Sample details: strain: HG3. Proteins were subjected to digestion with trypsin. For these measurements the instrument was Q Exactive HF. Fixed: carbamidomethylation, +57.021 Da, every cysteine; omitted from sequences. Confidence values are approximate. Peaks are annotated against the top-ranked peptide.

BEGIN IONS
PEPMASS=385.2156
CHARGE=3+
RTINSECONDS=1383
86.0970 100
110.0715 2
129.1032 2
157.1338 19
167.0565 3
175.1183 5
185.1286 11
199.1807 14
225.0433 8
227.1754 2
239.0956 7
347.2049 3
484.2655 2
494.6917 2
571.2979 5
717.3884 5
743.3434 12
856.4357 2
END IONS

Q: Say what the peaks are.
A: 86.0970 [L/I immonium] | 110.0715 [H immonium] | 157.1338 [a2] | 175.1183 [y1] | 185.1286 [b2] | 199.1807 [int II-CO] | 227.1754 [int II] | 347.2049 [y3] | 484.2655 [y4] | 571.2979 [y5] | 743.3434 [y7] | 856.4357 [y8]

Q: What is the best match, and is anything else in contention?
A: LAIIGDSHATR (almost certain)

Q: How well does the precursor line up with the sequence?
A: Compared with the calculated m/z (385.2157), the error amounts to -0.1 ppm.

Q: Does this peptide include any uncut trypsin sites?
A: Missed sites: 0.